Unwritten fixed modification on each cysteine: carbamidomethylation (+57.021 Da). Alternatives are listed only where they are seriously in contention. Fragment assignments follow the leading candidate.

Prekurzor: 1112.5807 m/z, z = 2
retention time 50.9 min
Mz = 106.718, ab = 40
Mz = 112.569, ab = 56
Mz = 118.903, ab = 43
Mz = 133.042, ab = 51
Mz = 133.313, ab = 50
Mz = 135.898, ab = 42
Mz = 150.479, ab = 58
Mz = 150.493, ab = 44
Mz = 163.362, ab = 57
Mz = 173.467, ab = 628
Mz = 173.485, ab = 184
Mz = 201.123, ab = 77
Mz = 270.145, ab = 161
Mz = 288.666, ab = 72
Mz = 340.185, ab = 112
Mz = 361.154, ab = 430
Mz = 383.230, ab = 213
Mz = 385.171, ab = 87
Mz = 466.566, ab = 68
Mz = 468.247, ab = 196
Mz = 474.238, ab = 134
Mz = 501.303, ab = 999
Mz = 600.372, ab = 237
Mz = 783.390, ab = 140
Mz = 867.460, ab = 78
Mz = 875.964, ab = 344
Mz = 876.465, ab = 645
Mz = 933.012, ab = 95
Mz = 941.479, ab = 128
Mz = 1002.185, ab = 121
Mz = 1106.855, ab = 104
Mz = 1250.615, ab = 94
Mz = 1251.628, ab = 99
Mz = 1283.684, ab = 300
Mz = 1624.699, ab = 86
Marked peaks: 501.303 is y5, 600.372 is y6, 1283.684 is y13, 875.964 is y17²⁺, 201.123 is b2, 361.154 is b3, 474.238 is b4, 941.479 is b8, 340.185 is PLE internal, 385.171 is PTGE internal, 468.247 is PLEQ internal, 133.042 is imm(C(cam)), 876.465 is y17²⁺+i
Interpretation: SLCIPLEQPTGEDAIVPGVTK (0.90)
Molecular formula: C97H162N24O33S
Explained intensity: 60%
Backbone bonds with an ion: 6 of 20
Protein match: proline--tRNA ligase (prs1, B6K068)
Observed mass: 2223.147 Da
Stretches of unproven order: S1-L2, P5-Q8, P9-I15, P17-K21

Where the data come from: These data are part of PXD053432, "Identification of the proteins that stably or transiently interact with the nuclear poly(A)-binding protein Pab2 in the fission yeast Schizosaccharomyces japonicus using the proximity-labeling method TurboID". The analysed material came from Schizosaccharomyces japonicus. The digest was prepared with trypsin. MS2 spectra: HCD, acquired on Orbitrap Fusion.